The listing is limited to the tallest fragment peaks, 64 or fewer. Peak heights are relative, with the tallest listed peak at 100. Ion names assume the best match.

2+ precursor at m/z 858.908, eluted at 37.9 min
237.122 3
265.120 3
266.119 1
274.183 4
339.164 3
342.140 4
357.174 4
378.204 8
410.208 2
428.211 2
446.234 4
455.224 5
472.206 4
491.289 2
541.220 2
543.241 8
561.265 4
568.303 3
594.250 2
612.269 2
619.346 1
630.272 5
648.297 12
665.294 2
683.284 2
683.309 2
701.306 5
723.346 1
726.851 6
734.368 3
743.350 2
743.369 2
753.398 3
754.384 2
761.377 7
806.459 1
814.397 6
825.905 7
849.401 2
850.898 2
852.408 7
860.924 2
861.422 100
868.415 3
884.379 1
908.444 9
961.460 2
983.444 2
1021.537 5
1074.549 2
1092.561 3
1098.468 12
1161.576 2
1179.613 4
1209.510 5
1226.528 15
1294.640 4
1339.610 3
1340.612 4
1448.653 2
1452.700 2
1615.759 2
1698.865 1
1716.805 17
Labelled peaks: 237.12 a2 | 265.12 b2 | 342.14 y3 | 357.17 internal-LQD | 378.20 b3 | 455.22 y4 | 472.21 internal-LQDD | 491.29 b4 | 541.22 y10-NH3(2+) | 568.30 y5 | 619.35 b5 | 726.85 y13(2+) | 734.37 b6 | 753.40 y7 | 849.40 b7 | 868.42 y8 | 983.44 y9 | 1098.47 y10 | 1209.51 y11-NH3 | 1226.53 y11 | 1339.61 y12 | 1340.61 y12 M+1 | 1452.70 y13 | 1615.76 y14 | 1716.81 precursor
Suggested sequence: TYLLQDDDGQIIDAH
Confidence: near certain
Chemical formula: C74H113N19O28
Bond coverage: 11 of 14
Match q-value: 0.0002
Neutral mass: 1715.801 Da
Termini: one end was not made by the enzyme

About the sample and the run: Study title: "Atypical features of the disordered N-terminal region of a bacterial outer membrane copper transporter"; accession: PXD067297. Species: Caulobacter vibrioides NA1000. The sample: strain: NA1000; medium: PYE. The peptides come from proteins digested with trypsin. Instrument | timsTOF Pro.